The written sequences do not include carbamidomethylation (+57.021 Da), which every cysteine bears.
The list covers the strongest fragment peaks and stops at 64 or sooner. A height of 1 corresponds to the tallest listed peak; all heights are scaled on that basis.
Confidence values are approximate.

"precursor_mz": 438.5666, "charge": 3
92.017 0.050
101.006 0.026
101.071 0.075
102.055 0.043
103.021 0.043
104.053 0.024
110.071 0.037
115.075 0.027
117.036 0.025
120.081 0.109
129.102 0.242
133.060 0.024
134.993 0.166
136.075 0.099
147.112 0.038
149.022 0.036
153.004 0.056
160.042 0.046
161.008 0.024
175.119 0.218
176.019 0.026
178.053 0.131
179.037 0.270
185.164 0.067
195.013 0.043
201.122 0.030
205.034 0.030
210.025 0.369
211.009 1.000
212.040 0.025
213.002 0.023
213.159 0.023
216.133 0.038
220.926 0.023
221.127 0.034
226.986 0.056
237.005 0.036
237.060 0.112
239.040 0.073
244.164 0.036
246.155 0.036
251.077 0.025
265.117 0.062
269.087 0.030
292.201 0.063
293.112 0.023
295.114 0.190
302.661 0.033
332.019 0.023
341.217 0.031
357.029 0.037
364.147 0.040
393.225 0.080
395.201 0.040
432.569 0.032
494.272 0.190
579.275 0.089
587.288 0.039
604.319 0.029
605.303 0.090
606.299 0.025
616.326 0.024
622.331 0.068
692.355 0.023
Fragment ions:
y(1)	175.12
y(2)	246.16
y(3)	393.23
y(4)	494.27
y(5)	622.33
b(2)	216.13
b(5)	579.28
b(6)	692.36
y(5)-H2O	604.32
y(5)-NH3	605.30
y(5)-H2O++	302.66
internal YEA	364.15
imm Q	101.07
imm E	102.06
imm F	120.08
imm Y	136.08
Possible sequences:
  SKYEALQTFAR (99%)
Modifications: none; Calculated mass: 1312.6776 Da; Error: +0.3 ppm; Cleavages seen: 7 of 10; Neutral mass: 1312.678 Da

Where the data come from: Species listed for the study: Homo sapiens and Mus musculus. The digesting enzyme was trypsin. Spectra from Q Exactive.